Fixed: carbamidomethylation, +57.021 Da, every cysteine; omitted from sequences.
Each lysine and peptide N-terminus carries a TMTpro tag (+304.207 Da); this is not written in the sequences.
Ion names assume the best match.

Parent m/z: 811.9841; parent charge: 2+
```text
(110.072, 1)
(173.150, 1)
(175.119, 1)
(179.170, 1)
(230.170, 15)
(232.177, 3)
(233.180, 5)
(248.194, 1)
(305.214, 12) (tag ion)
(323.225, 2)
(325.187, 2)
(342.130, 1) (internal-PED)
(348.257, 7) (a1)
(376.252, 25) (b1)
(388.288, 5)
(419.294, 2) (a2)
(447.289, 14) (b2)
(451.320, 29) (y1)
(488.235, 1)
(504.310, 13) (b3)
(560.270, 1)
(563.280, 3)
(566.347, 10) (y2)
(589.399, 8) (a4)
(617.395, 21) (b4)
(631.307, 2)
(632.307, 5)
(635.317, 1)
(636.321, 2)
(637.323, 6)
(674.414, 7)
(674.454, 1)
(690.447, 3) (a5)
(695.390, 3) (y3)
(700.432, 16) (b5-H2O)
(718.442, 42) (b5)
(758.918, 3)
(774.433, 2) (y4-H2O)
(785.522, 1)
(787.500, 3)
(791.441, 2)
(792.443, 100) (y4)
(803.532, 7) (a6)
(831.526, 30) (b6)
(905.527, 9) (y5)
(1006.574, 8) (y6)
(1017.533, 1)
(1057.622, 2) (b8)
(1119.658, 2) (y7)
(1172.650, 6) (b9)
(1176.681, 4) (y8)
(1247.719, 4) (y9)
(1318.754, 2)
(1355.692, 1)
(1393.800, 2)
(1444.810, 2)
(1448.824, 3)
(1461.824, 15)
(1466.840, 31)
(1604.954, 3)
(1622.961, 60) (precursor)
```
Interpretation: AAGLTIPEDK [almost certain]
Modified residues: only the fixed ones | Calculated monoisotopic mass: 1621.9536 Da | Precursor mass error: +0.0 ppm | Intensity explained: 76% | Cleavages seen: 9 of 9 | Protein match: Large ribosomal subunit protein mL45 (MRPL45, A0A9F2KWH5) | Position in protein: 56-65 | Neutral mass: 1621.954 Da | Order taken from the database: none

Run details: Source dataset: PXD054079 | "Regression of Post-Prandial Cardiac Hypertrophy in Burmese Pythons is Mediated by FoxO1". The sample is from Python bivittatus. The sample: material: heart ventricle tissue; mixed: pooled feeding timepoints (TMT multiplex). Protein cleavage by trypsin. Mass spectrometer: Q Exactive HF-X. Peaks come from MaxQuant's processed lists, in which most multiply charged fragments are given as 1+.